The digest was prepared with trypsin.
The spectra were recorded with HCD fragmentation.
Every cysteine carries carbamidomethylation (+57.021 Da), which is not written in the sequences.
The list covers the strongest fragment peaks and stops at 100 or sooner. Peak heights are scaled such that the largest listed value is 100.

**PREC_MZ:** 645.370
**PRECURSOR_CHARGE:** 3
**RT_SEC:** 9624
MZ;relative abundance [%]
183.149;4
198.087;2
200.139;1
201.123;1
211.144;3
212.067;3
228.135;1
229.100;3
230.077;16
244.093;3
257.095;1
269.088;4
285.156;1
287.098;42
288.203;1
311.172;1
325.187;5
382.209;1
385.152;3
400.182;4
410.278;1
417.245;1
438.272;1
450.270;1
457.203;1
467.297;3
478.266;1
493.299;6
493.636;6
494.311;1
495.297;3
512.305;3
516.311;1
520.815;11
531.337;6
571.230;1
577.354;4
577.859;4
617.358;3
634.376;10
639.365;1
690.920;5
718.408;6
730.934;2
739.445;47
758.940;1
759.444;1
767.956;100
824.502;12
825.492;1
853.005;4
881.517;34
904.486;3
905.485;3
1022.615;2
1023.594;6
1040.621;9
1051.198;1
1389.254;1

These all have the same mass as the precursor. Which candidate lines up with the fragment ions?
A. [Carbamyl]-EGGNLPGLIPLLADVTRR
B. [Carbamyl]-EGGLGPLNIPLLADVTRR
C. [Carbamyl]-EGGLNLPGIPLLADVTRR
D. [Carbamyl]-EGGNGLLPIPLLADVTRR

Answer: B
How many b and y ions match? 9 for A, 15 for B, 11 for C and 9 for D.

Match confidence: 99%
Identified fragments: 183.149: int. PL-CO; 200.139: int. LN-CO; 201.123: int. VT; 211.144: int. PL; 212.067: b2-H2O; 228.135: int. LN; 230.077: b2; 269.088: b3-H2O; 285.156: int. GGLG; 287.098: b3; 325.187: int. PLN; 382.209: int. GPLN; 400.182: b4; 438.272: int. PLNI; 457.203: b5; 512.305: y9-NH3(2+); 520.815: y9(2+); 531.337: y4; 577.354: y10(2+); 577.859: y10(2+) iso1; 634.376: y11(2+); 639.365: prec-H2O(3+); 690.920: y12(2+); 730.934: y13-NH3(2+); 739.445: y13(2+); 759.444: y14-NH3(2+); 767.956: y14(2+); 824.502: y15(2+); 853.005: y16(2+); 881.517: y17(2+); 1022.615: y9-H2O; 1023.594: y9-NH3; 1040.621: y9